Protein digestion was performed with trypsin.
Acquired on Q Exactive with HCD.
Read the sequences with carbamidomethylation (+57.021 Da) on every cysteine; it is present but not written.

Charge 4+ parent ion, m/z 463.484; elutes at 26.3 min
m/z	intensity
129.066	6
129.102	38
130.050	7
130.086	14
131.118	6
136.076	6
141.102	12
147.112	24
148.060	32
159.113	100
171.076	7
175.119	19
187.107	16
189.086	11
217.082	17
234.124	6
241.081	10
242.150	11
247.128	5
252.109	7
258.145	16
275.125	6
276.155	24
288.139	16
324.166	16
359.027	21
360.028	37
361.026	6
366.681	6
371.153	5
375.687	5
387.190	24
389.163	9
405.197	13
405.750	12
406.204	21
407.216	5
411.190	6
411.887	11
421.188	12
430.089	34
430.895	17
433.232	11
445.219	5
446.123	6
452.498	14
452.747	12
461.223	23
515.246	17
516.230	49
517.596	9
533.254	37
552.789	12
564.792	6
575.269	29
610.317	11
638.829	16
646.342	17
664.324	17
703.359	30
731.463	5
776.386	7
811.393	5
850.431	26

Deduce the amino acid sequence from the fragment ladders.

The 4+ precursor ion, m/z 463.484, has neutral mass 1849.907 Da.

In the y series, reading runs from the C-terminus and begins at water plus a proton (19.018):
y1 147.112: +128.094 = K
y2 276.155: +129.043 = E
y3 405.197: +129.042 = E
y4 533.254: +128.057 = Q
y5 646.342: +113.088 = L/I
y6 703.359: +57.017 = G
y7 850.431: +147.072 = F
Step from the last y ion to MH+: 1000.48 = a stretch of undetermined residues

b ladder (N-terminus first), start = proton (1.007):
b2 187.107: +186.100 = maybe S + V; order not shown
b3 324.166: +137.059 = H
b4 461.223: +137.057 = H
b5 575.269: +114.046 = N

From b 575.269, y 850.431 and the neutral mass: 426.22 = a stretch of undetermined residues

Combined: {186.100}HHN{426.22}FGLQEEK. These steps give only the mass of each gap. Read L as L or I.

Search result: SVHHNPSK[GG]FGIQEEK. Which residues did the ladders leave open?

The gap of 186.100 is SV, calculated 186.100.
The gap of 426.22 is PSK[GG], calculated 426.223.
The whole peptide comes to 1849.907 Da, against 1849.907 measured.

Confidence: 99%
Matched peaks:
m/z 159.113: a2
m/z 516.230: y4-NH3
m/z 129.102: y1-H2O
m/z 533.254: y4
m/z 703.359: y6
m/z 575.269: b5
m/z 850.431: y7
m/z 387.190: y3-H2O
m/z 276.155: y2
m/z 147.112: y1
m/z 461.223: b4
m/z 646.342: y5
m/z 515.246: y4-H2O
m/z 187.107: b2
m/z 258.145: y2-H2O
m/z 638.829: y10^2+
m/z 324.166: b3
m/z 288.139: b5^2+
m/z 130.086: y1-NH3
m/z 405.197: y3
m/z 242.150: int IQ
m/z 433.232: a4
m/z 252.109: int HN
m/z 275.125: int HH
m/z 247.128: int HH-CO